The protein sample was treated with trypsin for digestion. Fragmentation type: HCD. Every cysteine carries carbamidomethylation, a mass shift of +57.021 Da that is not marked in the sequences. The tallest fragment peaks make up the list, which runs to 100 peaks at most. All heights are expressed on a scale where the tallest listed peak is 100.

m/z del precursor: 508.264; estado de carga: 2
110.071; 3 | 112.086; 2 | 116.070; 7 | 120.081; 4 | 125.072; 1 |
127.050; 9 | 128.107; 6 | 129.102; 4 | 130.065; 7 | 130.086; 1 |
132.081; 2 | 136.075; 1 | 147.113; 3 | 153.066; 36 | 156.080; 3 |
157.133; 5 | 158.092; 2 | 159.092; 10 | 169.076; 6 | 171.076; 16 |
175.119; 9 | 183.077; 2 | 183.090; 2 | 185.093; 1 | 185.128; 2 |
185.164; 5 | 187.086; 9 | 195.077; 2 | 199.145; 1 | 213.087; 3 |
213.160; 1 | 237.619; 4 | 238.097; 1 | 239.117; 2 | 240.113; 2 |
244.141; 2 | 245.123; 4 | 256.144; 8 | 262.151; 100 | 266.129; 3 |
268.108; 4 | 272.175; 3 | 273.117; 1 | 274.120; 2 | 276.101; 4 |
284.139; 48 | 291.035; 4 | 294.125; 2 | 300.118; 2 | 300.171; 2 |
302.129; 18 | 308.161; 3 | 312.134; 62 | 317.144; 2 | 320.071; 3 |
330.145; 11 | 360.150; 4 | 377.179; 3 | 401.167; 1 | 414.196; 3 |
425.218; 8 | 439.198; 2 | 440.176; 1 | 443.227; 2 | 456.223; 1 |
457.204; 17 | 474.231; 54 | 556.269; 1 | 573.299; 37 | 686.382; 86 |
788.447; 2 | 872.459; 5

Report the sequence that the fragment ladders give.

The precursor ion (m/z 508.264, charge 2+) has a neutral mass of 1014.513 Da.

y ions read from the C-terminal end; the starting point is water plus a proton (19.018):
y1 175.119: +156.101 = R
y2 262.151: +87.032 = S
y3 377.179: +115.028 = D
y4 474.231: +97.052 = P
y5 573.299: +99.068 = V
y6 686.382: +113.083 = L/I
y7 872.459: +186.077 = W
Step from the last y ion to MH+: 143.06 = T with the terminal +42.01

The b series goes from the N-terminus, and its starting value is a proton (1.007):
b(n) 330.145: +329.138 = residues left unassigned
b(n) 443.227: +113.082 = L/I

The matching peptide is [Acetyl]-TWLVPDSR; 1014.513 Da is its calculated mass. Caveat: nothing in these steps tells L from I.

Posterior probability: 99%
Assigned peaks:
- Imm-R-NH3, 112.09
- a1, 116.07
- y1-NH3, 158.09
- Imm-W, 159.09
- y1, 175.12
- int PD-CO, 185.09
- int LV-CO, 185.16
- int PD, 213.09
- int LV, 213.16
- y4 2+, 237.62
- y2-H2O, 244.14
- y2-NH3, 245.12
- y2, 262.15
- int WL-CO, 272.18
- int PDS, 300.12
- int WL, 300.17
- b2-H2O, 312.13
- b2, 330.15
- y3-NH3, 360.15
- y3, 377.18
- b3-H2O, 425.22
- b3, 443.23
- y4-H2O, 456.22
- y4-NH3, 457.20
- y4, 474.23
- y5-NH3, 556.27
- y5, 573.30
- y6, 686.38
- y7, 872.46